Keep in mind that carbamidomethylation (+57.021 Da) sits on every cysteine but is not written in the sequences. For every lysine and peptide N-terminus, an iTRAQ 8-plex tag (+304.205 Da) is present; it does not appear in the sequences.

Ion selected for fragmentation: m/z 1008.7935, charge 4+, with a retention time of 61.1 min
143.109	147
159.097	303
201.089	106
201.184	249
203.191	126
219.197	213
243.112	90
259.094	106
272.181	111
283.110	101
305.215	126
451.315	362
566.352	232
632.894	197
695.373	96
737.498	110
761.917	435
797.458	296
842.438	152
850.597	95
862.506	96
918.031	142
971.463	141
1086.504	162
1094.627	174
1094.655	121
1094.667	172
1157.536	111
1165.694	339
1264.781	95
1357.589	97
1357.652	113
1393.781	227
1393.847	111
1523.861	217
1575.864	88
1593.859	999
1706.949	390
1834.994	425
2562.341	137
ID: KIEDAVEEAIQWLEGNQLAEADEFEDK
ID confidence: 0.99
Could also be: none
Mods: only the fixed ones; Intensity explained: 45%; Cleavages seen: 14 of 26
Labelled peaks: int(EE) 259.094; whole tag 305.215; y1+ 451.315; y2+ 566.352; b6++ 632.894; b1+ 737.498; b8++ 761.917; b9++ 797.458; b2+ 850.597; b11++ 918.031; y6+ 1086.504; b4+ 1094.667; b5+ 1165.694; b6+ 1264.781; y9+ 1357.652; b9-H2O+ 1575.864; b10+ 1706.949; b17+ 2562.341

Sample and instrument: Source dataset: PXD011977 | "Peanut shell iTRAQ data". This one is from Arachis hypogaea. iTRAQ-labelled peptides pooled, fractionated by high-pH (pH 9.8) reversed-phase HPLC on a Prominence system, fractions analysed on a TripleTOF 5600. Sample details: run type: fraction series; material: shell; extract: high-pH reversed-phase peptide fraction; itraq channels: mixed treatment conditions. Enzyme: trypsin. Instrument: TripleTOF 5600.